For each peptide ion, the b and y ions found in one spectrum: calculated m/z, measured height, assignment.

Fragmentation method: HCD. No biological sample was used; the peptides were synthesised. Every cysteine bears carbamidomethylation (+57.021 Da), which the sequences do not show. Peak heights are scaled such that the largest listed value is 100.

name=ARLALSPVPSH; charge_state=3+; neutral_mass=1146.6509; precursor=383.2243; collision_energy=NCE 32
ProductMz,RA,Ion
156.077,86,y1
170.584,2,y3²⁺
228.146,9,b2
243.109,37,y2
268.645,7,y5²⁺
306.695,3,b6²⁺
340.162,100,y3
341.230,9,b3
355.221,5,b7²⁺
412.267,47,b4
439.230,10,y4
525.351,41,b5
536.283,5,y5
612.383,40,b6

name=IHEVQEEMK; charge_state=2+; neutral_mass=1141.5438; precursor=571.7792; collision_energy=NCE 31
ProductMz,RA,Ion
147.113,21,y1
251.150,57,b2
278.153,16,y2
380.193,23,b3
407.196,4,y3
479.261,3,b4
515.237,100,y8²⁺
536.238,10,y4
664.297,9,y5
736.362,4,b6
763.365,24,y6
865.405,12,b7
892.408,63,y7
1029.467,4,y8

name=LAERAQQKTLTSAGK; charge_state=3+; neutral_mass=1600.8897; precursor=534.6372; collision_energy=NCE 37
ProductMz,RA,Ion
147.113,38,y1
185.128,31,b2
204.134,54,y2
275.171,32,y3
335.188,4,b6²⁺
362.203,40,y4
399.217,2,b7²⁺
403.243,5,y8²⁺
463.251,69,y5
470.272,12,b4
513.788,36,b9²⁺
541.309,16,b5
566.820,4,y11²⁺
570.330,4,b10²⁺
576.335,55,y6
644.870,11,y12²⁺
664.370,3,b12²⁺
669.368,64,b6
677.383,100,y7
709.392,41,y13²⁺
728.399,8,b14²⁺
744.910,91,y14²⁺
797.426,65,b7
805.478,20,y8
925.521,25,b8
933.536,3,y9
1026.569,8,b9
1132.632,2,y11

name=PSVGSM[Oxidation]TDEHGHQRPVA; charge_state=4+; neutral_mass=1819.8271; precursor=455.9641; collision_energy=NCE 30
ProductMz,RA,Ion
185.092,21,b2
284.160,9,b3
286.176,10,y3
341.182,14,b4
354.201,6,y6²⁺
382.712,11,y7²⁺
416.202,4,y11³⁺
428.214,23,b5
442.277,17,y4
451.241,47,y8²⁺
515.763,30,y9²⁺
570.336,31,y5
573.276,89,y10²⁺
623.800,100,y11²⁺
697.318,12,y12²⁺
707.395,16,y6
764.416,33,y7
769.344,27,y14²⁺

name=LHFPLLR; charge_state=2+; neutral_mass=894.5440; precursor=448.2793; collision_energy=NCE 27
ProductMz,RA,Ion
175.119,5,y1
251.150,66,b2
391.737,46,y6²⁺
398.219,26,b3
498.340,61,y4
645.408,100,y5
782.467,3,y6

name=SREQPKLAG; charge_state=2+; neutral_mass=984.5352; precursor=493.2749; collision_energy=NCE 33
ProductMz,RA,Ion
147.076,10,y2
244.140,5,b2
251.124,5,b4²⁺
260.160,7,y3
299.651,5,b5²⁺
363.698,15,b6²⁺
373.183,7,b3
420.240,98,b7²⁺
455.759,35,b8²⁺
485.308,6,y5
501.242,100,b4
598.294,4,b5
726.389,64,b6
839.473,5,b7

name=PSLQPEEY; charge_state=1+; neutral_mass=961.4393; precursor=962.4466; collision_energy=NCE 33
ProductMz,RA,Ion
182.081,11,y1
185.092,41,b2
298.176,48,b3
311.124,9,y2
426.235,92,b4
440.166,5,y3
523.287,6,b5
537.219,100,y4
652.330,7,b6
665.278,5,y5
781.373,7,b7

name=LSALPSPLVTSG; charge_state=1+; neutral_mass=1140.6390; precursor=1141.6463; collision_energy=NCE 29
ProductMz,RA,Ion
272.160,11,b3
385.245,11,b4
569.329,9,b6
573.324,79,y6
666.382,8,b7
757.409,100,y8
779.466,11,b8
870.493,15,y9
878.535,10,b9

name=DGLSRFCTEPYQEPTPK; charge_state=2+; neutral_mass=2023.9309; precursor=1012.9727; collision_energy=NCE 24
ProductMz,RA,Ion
147.113,1,y1
244.166,36,y2
345.213,1,y3
442.266,27,y4
529.273,2,b5
571.309,7,y5
676.341,1,b6
699.367,3,y6
792.343,2,b13²⁺
826.891,1,y13²⁺
836.372,2,b7
870.406,2,y14²⁺
891.394,2,b15²⁺
926.949,1,y15²⁺
937.420,3,b8
955.459,100,y16²⁺
959.483,26,y8
1066.462,29,b9
1088.526,2,y9
1189.573,2,y10
1326.578,5,b11
1454.637,7,b12
1496.673,2,y12
1583.679,23,b13
1781.780,11,b15

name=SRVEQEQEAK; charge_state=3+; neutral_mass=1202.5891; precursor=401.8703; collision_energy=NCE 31
ProductMz,RA,Ion
147.113,49,y1
218.150,62,y2
236.629,3,b4²⁺
244.140,100,b2
343.209,55,b3
347.193,24,y3
472.251,98,b4
475.251,22,y4
600.310,44,b5
604.294,29,y5

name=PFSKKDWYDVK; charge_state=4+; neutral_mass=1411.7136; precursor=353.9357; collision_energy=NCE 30
ProductMz,RA,Ion
147.113,100,y1
235.131,2,b6³⁺
245.128,17,b2
246.181,90,y2
294.679,3,b5²⁺
297.157,4,b7³⁺
332.160,5,b3
352.192,8,b6²⁺
361.208,46,y3
439.228,6,y10³⁺
445.232,6,b7²⁺
460.255,4,b4
477.240,4,y7²⁺
524.271,6,y4
526.764,2,b8²⁺
584.803,4,y9²⁺
703.377,4,b6
710.351,2,y5
825.378,2,y6
953.473,2,y7

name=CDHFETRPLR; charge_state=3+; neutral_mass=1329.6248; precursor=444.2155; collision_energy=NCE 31
ProductMz,RA,Ion
175.119,26,y1
193.132,3,y3²⁺
276.065,3,b2
321.706,100,y5²⁺
385.256,28,y3
386.227,14,y6²⁺
413.124,13,b3
459.761,93,y7²⁺
528.291,81,y8²⁺
560.192,3,b4
585.804,31,y9²⁺
689.235,15,b5